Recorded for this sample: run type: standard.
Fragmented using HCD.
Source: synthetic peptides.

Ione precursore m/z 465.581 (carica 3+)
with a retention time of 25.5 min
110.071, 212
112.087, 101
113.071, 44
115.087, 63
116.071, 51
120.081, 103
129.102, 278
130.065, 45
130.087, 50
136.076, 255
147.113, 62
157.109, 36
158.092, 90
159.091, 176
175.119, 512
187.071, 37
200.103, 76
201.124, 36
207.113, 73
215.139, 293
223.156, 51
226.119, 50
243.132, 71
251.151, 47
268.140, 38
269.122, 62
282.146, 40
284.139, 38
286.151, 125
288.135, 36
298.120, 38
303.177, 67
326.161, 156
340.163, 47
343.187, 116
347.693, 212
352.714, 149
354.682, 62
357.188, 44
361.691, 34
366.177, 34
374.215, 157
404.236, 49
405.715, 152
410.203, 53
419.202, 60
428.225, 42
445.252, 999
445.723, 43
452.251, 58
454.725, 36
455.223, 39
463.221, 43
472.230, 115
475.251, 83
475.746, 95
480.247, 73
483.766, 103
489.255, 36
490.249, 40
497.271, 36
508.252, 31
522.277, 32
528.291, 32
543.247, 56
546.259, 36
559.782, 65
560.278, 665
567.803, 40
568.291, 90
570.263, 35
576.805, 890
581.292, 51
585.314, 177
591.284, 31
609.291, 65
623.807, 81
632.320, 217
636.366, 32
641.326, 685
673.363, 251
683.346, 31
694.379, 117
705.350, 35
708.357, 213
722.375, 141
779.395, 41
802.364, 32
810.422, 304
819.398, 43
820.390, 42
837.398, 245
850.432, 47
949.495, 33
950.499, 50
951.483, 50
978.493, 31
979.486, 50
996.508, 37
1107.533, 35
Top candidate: IEWRHLDAAQR, probability 99%
Mods: none
Formula: C61H95N21O17
Monoisotopic mass: 1393.7215 Da
Explained intensity: 67%
Bonds covered: 10 of 10
Precursor neutral mass: 1393.721 Da
Annotated peaks:
- y(4), 445.252
- y(9)(2+), 576.805
- y(10)(2+), 641.326
- y(5), 560.278
- y(1), 175.119
- y(7), 810.422
- a(2), 215.139
- y(6), 673.363
- y(10)-H2O(2+), 632.320
- immonium H, 110.071
- b(4), 585.314
- immonium W, 159.091
- y(3), 374.215
- y(7)(2+), 405.715
- b(5), 722.375
- y(2)-NH3, 286.151
- a(5), 694.379
- internal WR, 343.187
- internal EWR, 472.230
- y(8)(2+), 483.766
- immonium R-NH3, 112.087
- b(7)(2+), 475.746
- y(1)-NH3, 158.092
- b(4)-NH3, 568.291
- y(8)-NH3(2+), 475.251
- internal AQ, 200.103
- internal WRH, 480.247
- b(2), 243.132
- y(2), 303.177
- internal EWRH, 609.291
- y(5)-NH3, 543.247
- internal HL-CO, 223.156
- internal HL, 251.151
- y(3)-NH3, 357.188
- y(4)-NH3, 428.225
- y(9)-H2O(2+), 567.803
- internal DA, 187.071
- y(1)-H2O, 157.109
- b(5)-NH3, 705.350
- internal HLD, 366.177
- b(5)(2+), 361.691
- y(8)-NH3, 949.495
- internal RHLD, 522.277